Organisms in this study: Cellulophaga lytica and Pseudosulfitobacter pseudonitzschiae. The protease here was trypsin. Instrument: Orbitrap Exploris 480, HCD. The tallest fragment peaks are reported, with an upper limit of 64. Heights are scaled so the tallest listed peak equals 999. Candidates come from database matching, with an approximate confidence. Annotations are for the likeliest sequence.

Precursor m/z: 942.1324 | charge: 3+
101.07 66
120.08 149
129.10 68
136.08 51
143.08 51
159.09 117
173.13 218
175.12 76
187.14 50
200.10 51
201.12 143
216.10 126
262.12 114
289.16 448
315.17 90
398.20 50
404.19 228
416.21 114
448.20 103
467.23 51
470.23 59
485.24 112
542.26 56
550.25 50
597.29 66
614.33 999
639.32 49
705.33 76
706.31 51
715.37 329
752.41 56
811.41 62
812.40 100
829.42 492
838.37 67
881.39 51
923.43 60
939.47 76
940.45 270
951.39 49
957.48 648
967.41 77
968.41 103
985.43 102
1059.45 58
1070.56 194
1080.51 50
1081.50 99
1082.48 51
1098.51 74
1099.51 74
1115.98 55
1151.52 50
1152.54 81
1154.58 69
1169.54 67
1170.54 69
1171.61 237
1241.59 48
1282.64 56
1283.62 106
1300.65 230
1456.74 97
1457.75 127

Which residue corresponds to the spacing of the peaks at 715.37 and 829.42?
The step is 114.05; asparagine (N) has residue mass 114.04 and matches it.

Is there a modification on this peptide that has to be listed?
No.

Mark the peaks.
175.12 y1, 289.16 y2, 404.19 y3, 614.33 y5, 715.37 y6, 829.42 y7, 957.48 y8, 1070.56 y9, 1171.61 y10, 1300.65 y11, 1456.74 y13, 201.12 b2, 315.17 b3, 416.21 b4, 985.43 b9, 1098.51 b10, 1169.54 b11, 597.29 y5-NH3, 811.41 y7-H2O, 812.40 y7-NH3, 939.47 y8-H2O, 940.45 y8-NH3, 470.23 y8-H2O++, 1154.58 y10-NH3, 1282.64 y11-H2O, 1283.62 y11-NH3, 398.20 b4-H2O, 485.24 b5-H2O, 542.26 b6-H2O, 706.31 b7-NH3, 967.41 b9-H2O, 968.41 b9-NH3, 1080.51 b10-H2O, 173.13 a2, 143.08 AA internal, 200.10 AQ internal, 216.10 NT internal, 101.07 immonium Q, 120.08 immonium F, 136.08 immonium Y, 1099.51 b10 isotope, 1170.54 b11 isotope, 1457.75 y13 isotope

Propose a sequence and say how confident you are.
SLNTSGYDFIAAQGVETIQNTPIDNR
Probability correct: 0.99

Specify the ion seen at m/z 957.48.
Identity of m/z 957.48: y8 - the last 8 residues (QNTPIDNR), charge 1+.

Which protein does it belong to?
TonB-dependent receptor plug (Celly_2141, F0REY7, Cellulophaga lytica), residues 548 to 573.

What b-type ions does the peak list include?
b2, b3, b4, b9, b10 and b11.

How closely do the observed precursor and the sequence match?
The calculated value is m/z 942.1298, and the resulting error is +2.8 ppm.